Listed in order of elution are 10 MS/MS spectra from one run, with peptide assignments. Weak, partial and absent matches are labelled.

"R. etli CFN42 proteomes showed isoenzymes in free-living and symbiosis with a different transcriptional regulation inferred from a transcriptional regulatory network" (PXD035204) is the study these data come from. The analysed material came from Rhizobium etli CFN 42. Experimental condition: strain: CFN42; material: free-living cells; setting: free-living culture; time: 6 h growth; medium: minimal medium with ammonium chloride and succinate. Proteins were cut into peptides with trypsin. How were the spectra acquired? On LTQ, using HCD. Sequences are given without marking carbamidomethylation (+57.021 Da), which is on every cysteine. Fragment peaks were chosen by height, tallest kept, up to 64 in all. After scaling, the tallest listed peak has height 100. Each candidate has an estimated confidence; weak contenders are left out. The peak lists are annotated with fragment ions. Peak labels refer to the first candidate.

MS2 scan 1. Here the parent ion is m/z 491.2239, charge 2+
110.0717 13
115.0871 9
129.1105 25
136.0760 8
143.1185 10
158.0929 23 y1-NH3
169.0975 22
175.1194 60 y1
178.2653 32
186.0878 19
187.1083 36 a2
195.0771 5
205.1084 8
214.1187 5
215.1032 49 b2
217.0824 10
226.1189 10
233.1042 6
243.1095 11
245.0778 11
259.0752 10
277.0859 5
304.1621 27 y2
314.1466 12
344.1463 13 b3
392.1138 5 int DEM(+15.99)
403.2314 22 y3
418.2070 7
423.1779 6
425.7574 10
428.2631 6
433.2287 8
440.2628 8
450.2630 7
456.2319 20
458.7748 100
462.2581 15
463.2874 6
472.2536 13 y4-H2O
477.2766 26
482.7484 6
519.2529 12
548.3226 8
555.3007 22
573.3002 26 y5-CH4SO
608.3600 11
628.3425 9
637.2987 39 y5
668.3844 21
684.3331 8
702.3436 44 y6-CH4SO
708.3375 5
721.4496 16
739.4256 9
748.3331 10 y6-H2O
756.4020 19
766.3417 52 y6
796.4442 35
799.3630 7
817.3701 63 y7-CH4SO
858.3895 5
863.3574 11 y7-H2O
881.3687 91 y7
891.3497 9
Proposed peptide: VDEM(+15.99)SVER via the M+1 peak
P(correct): 0.99
Share of listed intensity explained: 47%
Neutral mass: 980.433 Da (M+1 peak)
Order taken from the database: M4-S5

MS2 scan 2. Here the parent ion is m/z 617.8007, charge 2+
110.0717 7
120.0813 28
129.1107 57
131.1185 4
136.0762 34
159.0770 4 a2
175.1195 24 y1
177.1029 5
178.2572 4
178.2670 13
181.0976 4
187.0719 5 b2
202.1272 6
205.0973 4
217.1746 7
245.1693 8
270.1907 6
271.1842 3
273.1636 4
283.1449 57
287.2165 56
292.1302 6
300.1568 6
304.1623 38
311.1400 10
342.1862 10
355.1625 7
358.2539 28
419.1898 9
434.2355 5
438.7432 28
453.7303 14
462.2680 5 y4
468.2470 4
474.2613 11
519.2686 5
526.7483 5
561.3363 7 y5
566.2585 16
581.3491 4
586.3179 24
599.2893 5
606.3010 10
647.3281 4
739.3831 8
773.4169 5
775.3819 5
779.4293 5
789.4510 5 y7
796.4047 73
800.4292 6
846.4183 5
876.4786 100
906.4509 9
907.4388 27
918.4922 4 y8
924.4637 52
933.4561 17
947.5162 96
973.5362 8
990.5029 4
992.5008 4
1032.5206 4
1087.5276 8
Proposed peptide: DAEEDLVVTSR via the M+1 peak
P(correct): 0.50
Neutral mass: 1233.587 Da (M+1 peak)

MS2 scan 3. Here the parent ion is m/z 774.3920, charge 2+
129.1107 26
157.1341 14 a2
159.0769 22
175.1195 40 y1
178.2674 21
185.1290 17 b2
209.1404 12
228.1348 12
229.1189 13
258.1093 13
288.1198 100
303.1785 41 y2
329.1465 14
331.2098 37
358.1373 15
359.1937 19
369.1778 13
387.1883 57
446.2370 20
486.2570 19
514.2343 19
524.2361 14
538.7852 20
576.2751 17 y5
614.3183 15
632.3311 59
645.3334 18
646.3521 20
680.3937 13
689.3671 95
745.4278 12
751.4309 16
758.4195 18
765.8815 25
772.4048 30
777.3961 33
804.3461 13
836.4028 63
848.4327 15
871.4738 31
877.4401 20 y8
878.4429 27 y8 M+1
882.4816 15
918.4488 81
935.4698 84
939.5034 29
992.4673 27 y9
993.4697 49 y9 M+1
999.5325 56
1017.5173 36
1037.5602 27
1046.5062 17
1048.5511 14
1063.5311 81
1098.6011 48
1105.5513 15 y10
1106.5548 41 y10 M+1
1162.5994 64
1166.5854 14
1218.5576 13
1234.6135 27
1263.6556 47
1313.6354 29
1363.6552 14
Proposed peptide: IAEGALDTSISGEQR via the M+1 peak
P(correct): 0.90
Share of listed intensity explained: 16%
Neutral mass: 1546.769 Da (M+1 peak)
Order taken from the database: I1-A2, E3-A5, T8-I10, S11-E13

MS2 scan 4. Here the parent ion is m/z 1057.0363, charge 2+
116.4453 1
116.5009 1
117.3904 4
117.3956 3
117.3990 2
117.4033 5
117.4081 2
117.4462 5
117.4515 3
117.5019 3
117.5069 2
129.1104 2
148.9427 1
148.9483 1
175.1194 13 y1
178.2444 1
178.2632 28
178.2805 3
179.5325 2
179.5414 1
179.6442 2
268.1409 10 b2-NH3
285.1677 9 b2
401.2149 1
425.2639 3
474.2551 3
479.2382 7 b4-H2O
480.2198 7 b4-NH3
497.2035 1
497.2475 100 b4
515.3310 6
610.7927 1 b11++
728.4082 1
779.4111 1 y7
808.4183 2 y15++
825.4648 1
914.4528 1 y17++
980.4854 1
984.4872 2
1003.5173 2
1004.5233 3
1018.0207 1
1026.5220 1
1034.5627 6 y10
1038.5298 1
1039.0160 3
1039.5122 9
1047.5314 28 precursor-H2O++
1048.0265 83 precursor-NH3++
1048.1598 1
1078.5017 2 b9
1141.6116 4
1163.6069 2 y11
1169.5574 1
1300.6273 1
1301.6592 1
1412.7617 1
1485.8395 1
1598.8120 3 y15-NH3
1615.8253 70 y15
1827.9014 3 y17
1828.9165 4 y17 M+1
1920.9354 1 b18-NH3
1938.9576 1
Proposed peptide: QRPDPAFHEAALFGAISER via the M+1 peak
P(correct): 0.90
Share of listed intensity explained: 74%
Neutral mass: 2112.058 Da (M+1 peak)
Order taken from the database: Q1-R2, P3-D4, P5-H8, F13-E18

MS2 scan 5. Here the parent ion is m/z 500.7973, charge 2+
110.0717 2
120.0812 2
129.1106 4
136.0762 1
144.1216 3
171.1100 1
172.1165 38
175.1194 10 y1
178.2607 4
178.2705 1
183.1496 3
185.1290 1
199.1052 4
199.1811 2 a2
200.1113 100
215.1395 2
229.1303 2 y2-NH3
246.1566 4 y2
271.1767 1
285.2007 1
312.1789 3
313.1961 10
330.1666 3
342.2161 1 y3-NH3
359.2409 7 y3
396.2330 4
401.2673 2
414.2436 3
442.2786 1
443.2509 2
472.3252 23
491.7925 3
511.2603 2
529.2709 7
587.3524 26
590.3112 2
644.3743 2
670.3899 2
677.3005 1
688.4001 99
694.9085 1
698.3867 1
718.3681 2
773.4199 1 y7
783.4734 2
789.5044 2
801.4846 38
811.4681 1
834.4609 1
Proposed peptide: LLDELGLAR via the M+1 peak
P(correct): 0.50
Neutral mass: 999.580 Da (M+1 peak)

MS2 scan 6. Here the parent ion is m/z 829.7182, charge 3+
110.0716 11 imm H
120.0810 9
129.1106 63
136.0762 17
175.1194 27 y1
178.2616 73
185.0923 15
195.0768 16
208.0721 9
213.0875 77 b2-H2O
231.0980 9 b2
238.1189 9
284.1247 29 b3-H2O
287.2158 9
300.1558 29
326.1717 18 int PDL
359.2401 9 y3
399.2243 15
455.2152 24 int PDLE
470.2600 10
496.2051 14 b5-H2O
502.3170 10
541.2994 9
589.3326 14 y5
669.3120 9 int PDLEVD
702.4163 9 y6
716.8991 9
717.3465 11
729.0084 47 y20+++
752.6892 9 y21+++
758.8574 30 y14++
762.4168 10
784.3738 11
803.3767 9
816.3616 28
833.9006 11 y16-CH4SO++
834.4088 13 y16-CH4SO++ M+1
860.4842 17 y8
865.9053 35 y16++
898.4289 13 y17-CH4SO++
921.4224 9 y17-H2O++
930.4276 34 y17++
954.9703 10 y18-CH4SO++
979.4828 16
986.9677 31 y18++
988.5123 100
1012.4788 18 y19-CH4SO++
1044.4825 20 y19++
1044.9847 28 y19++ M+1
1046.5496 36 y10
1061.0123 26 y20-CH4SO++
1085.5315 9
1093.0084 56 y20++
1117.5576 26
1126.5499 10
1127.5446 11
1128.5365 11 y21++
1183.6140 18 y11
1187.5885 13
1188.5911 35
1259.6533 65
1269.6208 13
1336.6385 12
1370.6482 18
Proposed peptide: ETAPDLEVDGEM(+15.99)HGESAITEALR via the M+1 peak
P(correct): 0.99
Share of listed intensity explained: 51%
Neutral mass: 2486.133 Da (M+1 peak)
Order taken from the database: E1-T2, V8-D9, G10-M12, G14-E15, S16-A17, T19-E20, A21-L22

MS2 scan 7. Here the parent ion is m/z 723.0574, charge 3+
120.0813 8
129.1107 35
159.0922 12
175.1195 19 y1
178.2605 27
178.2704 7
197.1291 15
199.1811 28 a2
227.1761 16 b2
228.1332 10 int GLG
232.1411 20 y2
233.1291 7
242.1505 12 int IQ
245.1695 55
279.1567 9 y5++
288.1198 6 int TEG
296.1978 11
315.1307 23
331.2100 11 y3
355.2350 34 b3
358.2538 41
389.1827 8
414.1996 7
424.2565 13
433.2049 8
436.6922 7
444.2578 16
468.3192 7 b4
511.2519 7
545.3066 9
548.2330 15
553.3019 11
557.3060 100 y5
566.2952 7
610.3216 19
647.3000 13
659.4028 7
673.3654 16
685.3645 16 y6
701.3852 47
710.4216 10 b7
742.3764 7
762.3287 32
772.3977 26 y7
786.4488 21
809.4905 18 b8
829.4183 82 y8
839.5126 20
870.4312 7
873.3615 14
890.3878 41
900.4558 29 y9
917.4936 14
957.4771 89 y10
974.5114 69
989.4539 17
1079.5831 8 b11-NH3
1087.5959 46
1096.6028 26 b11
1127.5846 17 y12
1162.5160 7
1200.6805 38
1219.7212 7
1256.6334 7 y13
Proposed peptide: IIQLGANVTEGLGAGSQPEVGR via the M+1 peak
P(correct): 0.99
Share of listed intensity explained: 43%
Neutral mass: 2166.150 Da (M+1 peak)
Order taken from the database: G5-N7, P18-E19

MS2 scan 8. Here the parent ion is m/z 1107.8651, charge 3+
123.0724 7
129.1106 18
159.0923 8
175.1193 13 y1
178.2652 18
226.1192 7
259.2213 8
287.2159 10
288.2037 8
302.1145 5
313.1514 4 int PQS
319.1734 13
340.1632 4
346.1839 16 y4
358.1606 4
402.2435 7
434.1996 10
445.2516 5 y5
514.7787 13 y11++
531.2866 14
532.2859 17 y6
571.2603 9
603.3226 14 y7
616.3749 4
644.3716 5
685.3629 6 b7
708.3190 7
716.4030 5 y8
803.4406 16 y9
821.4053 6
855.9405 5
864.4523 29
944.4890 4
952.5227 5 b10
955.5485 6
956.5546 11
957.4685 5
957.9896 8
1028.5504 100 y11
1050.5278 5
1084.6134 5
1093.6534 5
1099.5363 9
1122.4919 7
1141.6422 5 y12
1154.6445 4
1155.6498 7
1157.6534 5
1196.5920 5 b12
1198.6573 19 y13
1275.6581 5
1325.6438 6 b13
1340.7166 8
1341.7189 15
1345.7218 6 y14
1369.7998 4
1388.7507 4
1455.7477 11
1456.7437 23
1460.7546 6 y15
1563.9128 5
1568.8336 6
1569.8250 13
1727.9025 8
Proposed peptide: GIETAGRPAVEDEYENEDFGLPQSLASVGGGR via the M+1 peak
P(correct): 0.98
Share of listed intensity explained: 40%
Neutral mass: 3320.573 Da (M+1 peak)
Order taken from the database: G1-R7, P8-V10, E11-D12, Y14-E17, P22-Q23

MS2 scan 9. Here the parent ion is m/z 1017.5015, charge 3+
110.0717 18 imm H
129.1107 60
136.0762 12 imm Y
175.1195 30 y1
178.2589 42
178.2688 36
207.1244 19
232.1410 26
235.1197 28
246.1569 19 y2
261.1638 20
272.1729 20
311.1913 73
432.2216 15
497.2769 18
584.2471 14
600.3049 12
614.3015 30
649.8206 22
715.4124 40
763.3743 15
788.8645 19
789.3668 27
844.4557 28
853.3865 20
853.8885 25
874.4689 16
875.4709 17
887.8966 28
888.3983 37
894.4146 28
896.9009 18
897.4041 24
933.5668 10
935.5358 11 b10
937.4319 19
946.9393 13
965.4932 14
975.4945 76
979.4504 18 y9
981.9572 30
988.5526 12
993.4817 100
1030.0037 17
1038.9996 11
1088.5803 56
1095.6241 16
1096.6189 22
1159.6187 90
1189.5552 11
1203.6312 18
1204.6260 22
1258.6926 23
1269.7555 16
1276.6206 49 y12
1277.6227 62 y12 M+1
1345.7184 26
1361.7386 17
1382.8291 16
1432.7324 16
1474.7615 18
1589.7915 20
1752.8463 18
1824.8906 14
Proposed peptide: HLVSGVVSGVGGYGN(+0.98)SFGVPTVGGEVEFDAR
P(correct): 0.60
Neutral mass: 3049.483 Da

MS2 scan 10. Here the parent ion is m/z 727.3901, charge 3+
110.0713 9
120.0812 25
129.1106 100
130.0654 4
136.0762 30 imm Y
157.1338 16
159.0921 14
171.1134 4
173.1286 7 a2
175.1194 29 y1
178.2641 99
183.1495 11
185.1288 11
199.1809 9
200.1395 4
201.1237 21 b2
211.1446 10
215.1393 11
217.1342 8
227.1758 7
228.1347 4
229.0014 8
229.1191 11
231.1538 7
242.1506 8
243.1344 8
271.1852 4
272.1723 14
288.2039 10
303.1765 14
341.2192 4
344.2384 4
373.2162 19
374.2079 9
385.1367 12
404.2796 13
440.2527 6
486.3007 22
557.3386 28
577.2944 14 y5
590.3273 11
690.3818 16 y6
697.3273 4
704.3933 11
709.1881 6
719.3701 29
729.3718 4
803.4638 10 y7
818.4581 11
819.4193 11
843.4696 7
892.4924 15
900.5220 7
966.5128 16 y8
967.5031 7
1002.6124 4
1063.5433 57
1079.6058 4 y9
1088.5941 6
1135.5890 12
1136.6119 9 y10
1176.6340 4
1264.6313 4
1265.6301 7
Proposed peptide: TVTIEEVGDVGLYLLSDLSR via the M+1 peak
P(correct): 0.90
Share of listed intensity explained: 17%
Neutral mass: 2179.148 Da (M+1 peak)
Order taken from the database: T1-V2, T3-V10, S16-S19